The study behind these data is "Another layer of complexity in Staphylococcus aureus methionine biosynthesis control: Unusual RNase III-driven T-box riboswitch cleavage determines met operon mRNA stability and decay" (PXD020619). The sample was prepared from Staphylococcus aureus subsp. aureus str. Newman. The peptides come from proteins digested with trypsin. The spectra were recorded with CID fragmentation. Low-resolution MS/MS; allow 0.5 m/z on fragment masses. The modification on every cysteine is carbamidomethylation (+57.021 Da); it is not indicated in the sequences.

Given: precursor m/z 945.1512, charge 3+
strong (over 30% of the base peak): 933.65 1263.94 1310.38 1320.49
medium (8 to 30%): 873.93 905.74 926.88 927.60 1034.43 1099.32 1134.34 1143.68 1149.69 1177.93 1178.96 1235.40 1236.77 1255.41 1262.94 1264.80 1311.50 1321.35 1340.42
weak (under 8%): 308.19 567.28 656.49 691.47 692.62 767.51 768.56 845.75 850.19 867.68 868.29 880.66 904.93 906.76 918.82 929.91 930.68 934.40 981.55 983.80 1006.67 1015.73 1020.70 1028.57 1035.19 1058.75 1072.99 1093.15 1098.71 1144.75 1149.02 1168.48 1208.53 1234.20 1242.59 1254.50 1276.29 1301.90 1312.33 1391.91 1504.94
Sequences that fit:
- GHIGDSAETLYNALELEDTLGTK(+8.01)LEK(+8.01), 0.99
Modified residues: a heavy SILAC label on K23 and a heavy SILAC label on K26
Molecular formula: C110[13C]12H197N27[15N]4O45
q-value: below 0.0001
Protein match: Oligopeptidase F (NWMN_0870, A0A0H3KBV6)
Protein's organism: Staphylococcus aureus
Interpreted peaks:
b3 308.19
b6 567.28
y6 691.47
y6 13C 692.62
b8 767.51
y15 2+ 845.75
b9 868.29
y8 905.74
y8 13C 906.76
b10 981.55
y17 2+ 983.80
b19 2+ 1015.73
y9 1020.70
y18 2+ 1034.43
y19 2+ 1098.71
y20 2+ 1134.34
y10 1149.69
y21 2+ 1177.93
y22 2+ 1235.40
y11 1262.94
y23 2+ 1263.94
y24 2+ 1320.49
b25 2+ 1340.42
y12 1391.91
y13 1504.94